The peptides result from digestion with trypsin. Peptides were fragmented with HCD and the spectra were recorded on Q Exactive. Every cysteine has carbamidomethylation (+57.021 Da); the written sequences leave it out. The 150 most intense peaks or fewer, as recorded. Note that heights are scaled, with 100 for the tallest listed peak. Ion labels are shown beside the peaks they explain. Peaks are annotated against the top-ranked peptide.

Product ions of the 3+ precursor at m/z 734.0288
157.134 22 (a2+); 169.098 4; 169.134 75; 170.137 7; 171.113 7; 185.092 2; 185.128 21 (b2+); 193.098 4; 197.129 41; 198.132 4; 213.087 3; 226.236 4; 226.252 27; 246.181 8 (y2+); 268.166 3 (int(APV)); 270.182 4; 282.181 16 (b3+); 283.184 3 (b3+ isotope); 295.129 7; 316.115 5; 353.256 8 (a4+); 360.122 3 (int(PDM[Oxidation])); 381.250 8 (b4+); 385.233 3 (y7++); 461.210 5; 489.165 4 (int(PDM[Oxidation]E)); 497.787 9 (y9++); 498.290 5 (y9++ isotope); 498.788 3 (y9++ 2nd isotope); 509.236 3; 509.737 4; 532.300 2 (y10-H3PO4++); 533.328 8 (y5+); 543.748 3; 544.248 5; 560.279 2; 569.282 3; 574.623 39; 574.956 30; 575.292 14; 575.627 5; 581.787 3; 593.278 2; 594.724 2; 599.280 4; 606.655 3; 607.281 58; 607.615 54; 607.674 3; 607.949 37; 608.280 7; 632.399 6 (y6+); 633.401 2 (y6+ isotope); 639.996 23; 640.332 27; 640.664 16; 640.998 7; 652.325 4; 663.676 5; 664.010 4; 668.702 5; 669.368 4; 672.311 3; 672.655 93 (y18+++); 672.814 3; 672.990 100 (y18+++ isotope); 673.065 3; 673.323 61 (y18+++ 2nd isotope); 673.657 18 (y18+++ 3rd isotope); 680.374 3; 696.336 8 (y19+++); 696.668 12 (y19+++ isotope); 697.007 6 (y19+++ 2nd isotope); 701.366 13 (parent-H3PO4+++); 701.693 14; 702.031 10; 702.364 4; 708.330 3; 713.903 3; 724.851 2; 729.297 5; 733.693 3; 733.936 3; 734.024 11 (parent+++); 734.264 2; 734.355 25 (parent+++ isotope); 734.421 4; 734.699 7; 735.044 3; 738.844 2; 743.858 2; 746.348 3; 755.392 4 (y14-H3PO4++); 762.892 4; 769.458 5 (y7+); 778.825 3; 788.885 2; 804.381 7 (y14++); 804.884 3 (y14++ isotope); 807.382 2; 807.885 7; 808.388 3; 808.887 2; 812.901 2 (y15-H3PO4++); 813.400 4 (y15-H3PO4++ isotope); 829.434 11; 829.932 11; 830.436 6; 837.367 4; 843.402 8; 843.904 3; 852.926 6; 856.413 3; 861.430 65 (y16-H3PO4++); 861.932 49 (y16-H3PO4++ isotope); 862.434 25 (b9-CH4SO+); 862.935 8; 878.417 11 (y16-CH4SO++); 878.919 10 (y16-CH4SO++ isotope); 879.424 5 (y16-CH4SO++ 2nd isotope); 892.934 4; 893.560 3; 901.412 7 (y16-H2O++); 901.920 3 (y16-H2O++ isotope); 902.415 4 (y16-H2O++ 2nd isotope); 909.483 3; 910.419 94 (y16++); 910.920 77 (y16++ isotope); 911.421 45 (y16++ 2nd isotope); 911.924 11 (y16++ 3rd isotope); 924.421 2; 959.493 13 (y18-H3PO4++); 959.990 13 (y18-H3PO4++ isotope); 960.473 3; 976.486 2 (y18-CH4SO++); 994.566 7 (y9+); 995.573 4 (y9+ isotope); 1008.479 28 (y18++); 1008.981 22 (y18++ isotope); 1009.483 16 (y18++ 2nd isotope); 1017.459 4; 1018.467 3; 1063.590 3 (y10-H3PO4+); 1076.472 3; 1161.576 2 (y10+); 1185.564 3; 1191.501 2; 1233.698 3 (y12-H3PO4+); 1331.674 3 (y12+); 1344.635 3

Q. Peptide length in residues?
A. 20 residues long.

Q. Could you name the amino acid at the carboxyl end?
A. Residue: lysine (K).

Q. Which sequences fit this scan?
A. {"LAPVPDM[Oxidation]EGIS[Phospho]PQHVSTVVK": 0.99}